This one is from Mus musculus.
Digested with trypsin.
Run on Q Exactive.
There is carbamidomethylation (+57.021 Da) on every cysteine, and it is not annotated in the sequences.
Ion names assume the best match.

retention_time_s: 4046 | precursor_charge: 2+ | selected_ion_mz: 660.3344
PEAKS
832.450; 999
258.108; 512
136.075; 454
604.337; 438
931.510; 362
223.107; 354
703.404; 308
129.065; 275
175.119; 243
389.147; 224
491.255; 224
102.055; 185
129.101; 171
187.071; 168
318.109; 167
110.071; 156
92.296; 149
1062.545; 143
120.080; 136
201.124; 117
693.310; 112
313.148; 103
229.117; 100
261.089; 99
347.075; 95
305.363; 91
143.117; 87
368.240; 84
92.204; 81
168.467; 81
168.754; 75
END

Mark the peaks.
y1 175.12, y4 491.26, y5 604.34, y6 703.40, y7 832.45, y8 931.51, y9 1062.55, b2 129.07, b3 258.11, b4 389.15, internal GE 187.07, internal VE-CO 201.12, internal VE 229.12, internal EM 261.09, internal GEM 318.11, immonium E 102.06

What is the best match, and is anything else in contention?
AGEMVEVLTSQR, confident, 99%

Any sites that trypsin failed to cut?
No missed cleavages.